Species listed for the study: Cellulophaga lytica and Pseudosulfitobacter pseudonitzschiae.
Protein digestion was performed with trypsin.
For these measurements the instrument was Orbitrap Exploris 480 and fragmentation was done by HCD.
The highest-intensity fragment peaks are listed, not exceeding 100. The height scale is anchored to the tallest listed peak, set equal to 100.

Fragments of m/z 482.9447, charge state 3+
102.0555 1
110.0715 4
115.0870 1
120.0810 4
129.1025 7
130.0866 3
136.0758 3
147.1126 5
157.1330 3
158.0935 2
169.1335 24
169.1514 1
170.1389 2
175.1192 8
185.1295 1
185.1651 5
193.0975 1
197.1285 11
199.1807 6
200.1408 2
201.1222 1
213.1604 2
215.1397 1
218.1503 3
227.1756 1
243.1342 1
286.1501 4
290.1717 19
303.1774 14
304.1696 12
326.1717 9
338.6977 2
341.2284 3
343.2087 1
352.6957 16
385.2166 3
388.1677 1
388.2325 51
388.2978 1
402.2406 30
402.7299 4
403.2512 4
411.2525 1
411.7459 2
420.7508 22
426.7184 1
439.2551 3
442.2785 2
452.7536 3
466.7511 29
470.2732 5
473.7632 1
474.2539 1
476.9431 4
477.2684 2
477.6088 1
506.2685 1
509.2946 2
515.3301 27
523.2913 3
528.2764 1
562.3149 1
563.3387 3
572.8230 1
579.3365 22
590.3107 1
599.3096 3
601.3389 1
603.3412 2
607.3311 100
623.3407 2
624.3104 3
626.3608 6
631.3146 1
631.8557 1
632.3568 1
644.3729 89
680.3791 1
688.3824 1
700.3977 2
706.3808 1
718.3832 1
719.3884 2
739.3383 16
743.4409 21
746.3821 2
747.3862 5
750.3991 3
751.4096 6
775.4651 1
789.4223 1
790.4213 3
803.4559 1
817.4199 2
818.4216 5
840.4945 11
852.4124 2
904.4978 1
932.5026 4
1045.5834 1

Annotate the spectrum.
175.12 y_1, 303.18 y_3, 515.33 y_5, 644.37 y_6, 743.44 y_7, 840.49 y_8, 420.75 y_8++, 631.86 y_11++, 185.13 b_2, 341.23 b_3, 470.27 b_4, 607.33 b_5, 304.17 b_5++, 352.70 b_6++, 803.46 b_7, 932.50 b_8, 466.75 b_8++, 1045.58 b_9, 523.29 b_9++, 572.82 b_10++, 601.34 b_11++, 158.09 y_1-NH3, 286.15 y_3-NH3, 385.22 y_4-NH3, 626.36 y_6-H2O, 411.75 y_8-H2O++, 623.34 y_11-NH3++, 590.31 b_5-NH3, 157.13 a_2, 442.28 a_4, 579.34 a_5, 904.50 a_8, 476.94 prec-H2O+++, 477.27 prec-NH3+++, 169.13 int PV-CO, 185.17 int IV-CO, 197.13 int PV, 213.16 int IV, 215.14 int EI-CO, 243.13 int EI, 326.17 int PVE, 439.26 int PVEI, 102.06 immonium E, 110.07 immonium H, 170.14 int PV-CO isotope, 632.36 y_11++ isotope

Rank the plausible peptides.
ALREHPVEIVGAR
Est. probability: 99%

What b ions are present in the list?
b2, b3, b4, b5, b6, b7, b8, b9, b10 and b11.

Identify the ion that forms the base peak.
That peak, m/z 607.3311, is b_5: the first 5 residues (ALREH), charge 1+.

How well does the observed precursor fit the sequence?
That is an error of +1.4 ppm, since the calculated m/z is 482.9440.